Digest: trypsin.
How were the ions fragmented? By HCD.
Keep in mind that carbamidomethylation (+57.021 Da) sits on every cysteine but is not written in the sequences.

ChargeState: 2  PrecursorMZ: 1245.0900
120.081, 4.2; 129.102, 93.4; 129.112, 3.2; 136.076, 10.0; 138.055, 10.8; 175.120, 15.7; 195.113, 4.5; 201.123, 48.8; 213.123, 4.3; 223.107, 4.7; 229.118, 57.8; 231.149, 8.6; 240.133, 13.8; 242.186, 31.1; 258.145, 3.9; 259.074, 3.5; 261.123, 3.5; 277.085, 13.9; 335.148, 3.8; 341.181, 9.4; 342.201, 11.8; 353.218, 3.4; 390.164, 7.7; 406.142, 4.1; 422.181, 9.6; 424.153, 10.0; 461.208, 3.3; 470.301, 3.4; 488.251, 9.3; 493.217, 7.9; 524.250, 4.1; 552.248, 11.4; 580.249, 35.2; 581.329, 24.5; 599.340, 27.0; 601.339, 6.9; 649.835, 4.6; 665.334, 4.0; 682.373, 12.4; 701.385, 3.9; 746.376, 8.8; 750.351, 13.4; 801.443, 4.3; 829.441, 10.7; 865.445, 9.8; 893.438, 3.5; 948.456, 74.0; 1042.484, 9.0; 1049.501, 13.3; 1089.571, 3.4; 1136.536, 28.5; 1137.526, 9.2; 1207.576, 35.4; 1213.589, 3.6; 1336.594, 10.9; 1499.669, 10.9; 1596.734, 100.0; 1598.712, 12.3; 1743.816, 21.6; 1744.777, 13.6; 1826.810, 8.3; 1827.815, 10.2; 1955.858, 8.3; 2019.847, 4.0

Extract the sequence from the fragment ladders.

For the precursor at m/z 1245.0900 in charge state 2+, the neutral mass is 2488.165 Da.

Reading from the C-terminal end, the y series starts at water plus a proton (19.018):
y1 175.120: +156.102 = R
y2 335.148: +160.028 = C(+57.02)
y3 422.181: +87.033 = S
y4 493.217: +71.036 = A
y5 580.249: +87.032 = S
y7 750.351: +170.102 = tentatively A + V, or G + L/I, order unknown
y9 948.456: +198.105 = tentatively P + T, order unknown
y10 1049.501: +101.045 = T
y11 1136.536: +87.035 = S
y12 1207.576: +71.040 = A
y14 1499.669: +292.093 = tentatively E + Y, order unknown
y15 1596.734: +97.065 = P
y16 1743.816: +147.082 = F
End of the y ladder to MH+: 745.36 = a stretch that the mass alone does not identify

b-ion ladder, read starting at the N-terminus, from a single proton (1.007):
b2 229.118: +228.111 = tentatively D + L/I, or E + V, or M + P, order unknown
b3 342.201: +113.083 = L/I
b4 470.301: +128.100 = K
b5 599.340: +129.039 = E
b6 746.376: +147.036 = M(+15.99)
b7 893.438: +147.062 = F

Reading, N- to C-terminus: (228.111 Da)LKEM[+15.9949]FP(292.093 Da)AST(198.105 Da)(170.102 Da)SASCR (unresolved stretches are given as masses). Read L as L or I.

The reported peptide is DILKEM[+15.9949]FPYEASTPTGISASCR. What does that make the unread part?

- DI: calculated 228.111, observed 228.111
- YE: calculated 292.106, observed 292.093
- PT: calculated 198.100, observed 198.105
- GI: calculated 170.106, observed 170.102
Total: 2488.161 Da calculated, 2488.165 Da from the precursor.

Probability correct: 0.99
Identified fragments:
1596.734	y15
948.456	y9
229.118	b2
201.123	a2
1207.576	y12
580.249	y5
242.186	int. LK
1136.536	y11
599.340	b5
581.329	b5-H2O
1743.816	y16
175.120	y1
277.085	int. EM[+15.9949]
240.133	int. KE-H2O
750.351	y7
1049.501	y10
682.373	b6-CH4SO
342.201	b3
552.248	int. KEM[+15.9949]F
1336.594	y13
1499.669	y14
829.441	b7-CH4SO
424.153	int. EM[+15.9949]F
136.076	imm(Y)
865.445	a7
422.181	y3
746.376	b6
493.217	y4
390.164	int. PYE
120.081	imm(F)
406.142	int. EM[+15.9949]F-H2O
2019.847	y18
258.145	int. KE
335.148	y2
893.438	b7
261.123	int. PY
259.074	int. EM[+15.9949]-H2O
470.301	b4
129.112	imm(R)